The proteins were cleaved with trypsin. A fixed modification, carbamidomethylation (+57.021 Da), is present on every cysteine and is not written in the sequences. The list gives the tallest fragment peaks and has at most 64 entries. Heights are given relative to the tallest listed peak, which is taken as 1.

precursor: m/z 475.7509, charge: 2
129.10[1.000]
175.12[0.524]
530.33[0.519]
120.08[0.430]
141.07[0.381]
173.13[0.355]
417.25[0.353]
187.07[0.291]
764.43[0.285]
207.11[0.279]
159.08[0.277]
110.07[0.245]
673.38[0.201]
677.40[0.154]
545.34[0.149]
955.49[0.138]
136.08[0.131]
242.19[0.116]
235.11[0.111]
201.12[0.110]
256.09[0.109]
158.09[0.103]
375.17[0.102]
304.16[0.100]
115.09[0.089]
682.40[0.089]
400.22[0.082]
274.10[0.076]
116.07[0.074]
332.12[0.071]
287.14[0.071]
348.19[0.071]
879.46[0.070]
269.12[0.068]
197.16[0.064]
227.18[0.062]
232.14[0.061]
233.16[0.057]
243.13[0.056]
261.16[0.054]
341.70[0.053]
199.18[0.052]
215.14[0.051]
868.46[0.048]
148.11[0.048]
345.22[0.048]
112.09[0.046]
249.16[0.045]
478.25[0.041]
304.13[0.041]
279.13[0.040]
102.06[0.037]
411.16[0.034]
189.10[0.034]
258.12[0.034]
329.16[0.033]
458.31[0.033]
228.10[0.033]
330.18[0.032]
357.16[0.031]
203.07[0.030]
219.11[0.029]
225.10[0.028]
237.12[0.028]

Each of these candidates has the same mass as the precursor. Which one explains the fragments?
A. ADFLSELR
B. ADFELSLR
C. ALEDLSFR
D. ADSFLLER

D, peptide ADSFLLER. Matching b and y ions: 5 for A, 4 for B, 2 for C and 9 for D.

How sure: confident
Fragment ions:
immonium E	102.06
immonium R-NH3	112.09
immonium F	120.08
y1-NH3+	158.09
a2+	159.08
y1+	175.12
b2+	187.07
internal-LL-CO	199.18
internal-DS	203.07
internal-SF-CO	207.11
internal-LE-CO	215.14
internal-LL	227.18
internal-FL-CO	233.16
internal-SF	235.11
internal-LE	243.13
b3-H2O+	256.09
internal-FL	261.16
b3+	274.10
y2-NH3+	287.14
y2+	304.16
internal-SFL-H2O	330.18
internal-SFL	348.19
y3-NH3+	400.22
y3+	417.25
y4+	530.33
y5+	677.40
y6+	764.43
y7+	879.46